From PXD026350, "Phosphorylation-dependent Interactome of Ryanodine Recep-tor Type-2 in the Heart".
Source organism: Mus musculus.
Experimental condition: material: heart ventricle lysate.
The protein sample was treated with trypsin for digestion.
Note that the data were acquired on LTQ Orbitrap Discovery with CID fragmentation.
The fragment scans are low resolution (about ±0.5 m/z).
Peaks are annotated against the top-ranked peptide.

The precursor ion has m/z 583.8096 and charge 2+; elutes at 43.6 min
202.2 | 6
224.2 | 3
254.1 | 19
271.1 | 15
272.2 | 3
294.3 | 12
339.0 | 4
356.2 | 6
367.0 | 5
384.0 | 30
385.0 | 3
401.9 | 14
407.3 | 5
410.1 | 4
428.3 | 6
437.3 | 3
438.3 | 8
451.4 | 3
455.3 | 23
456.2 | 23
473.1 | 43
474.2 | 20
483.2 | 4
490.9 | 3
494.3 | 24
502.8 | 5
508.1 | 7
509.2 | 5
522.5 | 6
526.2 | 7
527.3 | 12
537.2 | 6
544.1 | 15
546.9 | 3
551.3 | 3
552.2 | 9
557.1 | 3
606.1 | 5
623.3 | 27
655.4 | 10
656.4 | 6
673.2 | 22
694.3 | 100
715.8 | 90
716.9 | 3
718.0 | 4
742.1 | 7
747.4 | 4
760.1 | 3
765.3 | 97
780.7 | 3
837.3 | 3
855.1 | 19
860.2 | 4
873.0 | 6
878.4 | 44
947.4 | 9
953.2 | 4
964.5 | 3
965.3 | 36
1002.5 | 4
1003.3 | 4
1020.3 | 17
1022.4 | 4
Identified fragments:
y2 294.3
y3 407.3
y4 494.3
y5 623.3
y6 694.3
y7 765.3
y8 878.4
y9 965.3
y9++ 483.2
y10 1022.4
b2 202.2
b4 401.9
b5 473.1
b6 544.1
b7 673.2
b8 760.1
b10 1020.3
y5-NH3 606.1
y7-H2O 747.4
y9-H2O 947.4
b3-H2O 271.1
b4-H2O 384.0
b5-H2O 455.3
b6-H2O 526.2
b7-H2O 655.4
b8-H2O 742.1
b4-H2O iso1 385.0
Interpretation: [Carbamidomethyl]-SGSLAAESIFK
Estimated probability: 0.70
Precursor neutral mass: 1165.605 Da